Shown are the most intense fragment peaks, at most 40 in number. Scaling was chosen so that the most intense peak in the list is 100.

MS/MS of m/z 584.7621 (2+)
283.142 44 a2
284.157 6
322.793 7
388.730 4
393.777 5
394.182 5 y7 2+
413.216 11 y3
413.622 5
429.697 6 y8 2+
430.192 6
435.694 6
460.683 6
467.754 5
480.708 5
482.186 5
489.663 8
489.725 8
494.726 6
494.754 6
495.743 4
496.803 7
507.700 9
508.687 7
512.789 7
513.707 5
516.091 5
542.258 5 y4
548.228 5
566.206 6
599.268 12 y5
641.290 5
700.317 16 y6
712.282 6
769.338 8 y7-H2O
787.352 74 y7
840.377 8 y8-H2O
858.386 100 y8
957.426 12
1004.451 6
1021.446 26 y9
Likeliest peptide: FYASTGEHEK, 99%
Modifications: none
Share of listed intensity explained: 64%
Bonds covered: 7 of 9
Organism: Bos taurus
Neutral mass: 1167.510 Da
Stretches of unproven order: H8-K10

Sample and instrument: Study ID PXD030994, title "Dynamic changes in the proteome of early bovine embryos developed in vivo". The specimen is from Bos taurus. The sample: strain: Holstein (donor dams); material: pooled embryos; setting: developed in vivo; time: blastocyst. The protease used was trypsin. The peptides were measured on timsTOF Pro.